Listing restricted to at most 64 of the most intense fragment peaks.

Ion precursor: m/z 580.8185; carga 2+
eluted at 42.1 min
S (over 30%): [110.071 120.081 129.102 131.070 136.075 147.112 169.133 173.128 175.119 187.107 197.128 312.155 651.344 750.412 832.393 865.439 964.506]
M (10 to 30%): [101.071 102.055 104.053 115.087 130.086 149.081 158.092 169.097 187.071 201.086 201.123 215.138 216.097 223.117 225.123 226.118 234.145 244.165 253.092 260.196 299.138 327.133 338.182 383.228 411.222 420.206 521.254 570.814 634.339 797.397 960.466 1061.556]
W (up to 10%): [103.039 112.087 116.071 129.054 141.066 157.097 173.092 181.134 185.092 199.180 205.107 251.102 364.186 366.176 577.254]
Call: VPVDVAYK[Glutaryl]R 90%
Modified residues: glutarylation on K8
Formula: C53H85N13O16
Theoretical neutral mass: 1159.6237 Da
Precursor mass error: -1.1 ppm
Cleavages seen: 6 of 8
Source protein: Plectin (Plec, Q9QXS1)
Taxon: Mus musculus
Ions assigned:
112.087 imm R-NH3
136.075 imm Y
158.092 y_1-NH3
169.133 a_2
175.119 y_1
197.128 b_2
312.155 PVD internal
383.228 a_4
411.222 b_4
651.344 y_4
750.412 y_5
865.439 y_6
964.506 y_7
1061.556 y_8

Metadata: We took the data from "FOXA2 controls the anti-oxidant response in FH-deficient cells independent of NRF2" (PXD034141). Sample from Mus musculus. Experimental condition: strain: Fh1fl/fl cell line; material: cells; genotype: wild type (Fh1 floxed); time: 48 hours culture; extract: RIME immunoprecipitation, on-bead tryptic digest. Enzyme used for proteolysis: trypsin. Spectra from Q Exactive HF, fragmentation method HCD.